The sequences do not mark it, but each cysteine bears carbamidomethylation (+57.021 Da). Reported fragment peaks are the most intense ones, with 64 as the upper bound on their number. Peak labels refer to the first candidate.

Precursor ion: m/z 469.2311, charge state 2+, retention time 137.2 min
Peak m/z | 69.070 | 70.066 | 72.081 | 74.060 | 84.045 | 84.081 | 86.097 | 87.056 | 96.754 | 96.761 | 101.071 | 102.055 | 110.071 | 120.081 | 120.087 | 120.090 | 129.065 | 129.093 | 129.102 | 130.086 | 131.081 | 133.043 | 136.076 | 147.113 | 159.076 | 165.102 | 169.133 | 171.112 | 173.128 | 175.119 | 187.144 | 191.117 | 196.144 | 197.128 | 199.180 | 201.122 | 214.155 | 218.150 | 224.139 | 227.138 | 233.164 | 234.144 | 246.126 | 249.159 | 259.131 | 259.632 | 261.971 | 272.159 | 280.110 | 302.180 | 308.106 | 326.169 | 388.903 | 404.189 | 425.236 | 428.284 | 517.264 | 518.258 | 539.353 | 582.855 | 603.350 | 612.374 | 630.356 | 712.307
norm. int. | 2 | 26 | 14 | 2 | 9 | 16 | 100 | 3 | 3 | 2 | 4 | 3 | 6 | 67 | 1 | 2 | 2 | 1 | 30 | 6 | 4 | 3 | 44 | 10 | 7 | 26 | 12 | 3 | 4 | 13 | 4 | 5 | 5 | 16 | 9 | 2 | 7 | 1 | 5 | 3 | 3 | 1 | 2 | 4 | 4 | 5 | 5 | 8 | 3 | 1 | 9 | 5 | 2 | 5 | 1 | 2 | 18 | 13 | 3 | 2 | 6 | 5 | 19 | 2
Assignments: immonium L/I = 86.097, immonium N = 87.056, immonium F = 120.081, immonium C(cam) = 133.043, y1 = 175.119, a2 = 280.110, b2 = 308.106, y3 = 404.189, y5 = 630.356
Proposed peptides: {"FCLLNDR": "fairly high"}
Modified residues: only the fixed ones
Molecular formula: C40H64N12O12S
Calculated mass: 936.4487 Da
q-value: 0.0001
Protein: Multidrug resistance-associated protein 1 (TRIADDRAFT_50946, B3S9B6)
Position in protein: 966-972
Observed mass: 936.448 Da

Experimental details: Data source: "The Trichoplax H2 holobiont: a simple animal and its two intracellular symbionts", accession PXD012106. The sample is from Trichoplax sp. H2. Experimental condition: material: whole animals. Enzymatic digestion was performed using trypsin. The instrument in this experiment was Q Exactive; ions were fragmented by HCD.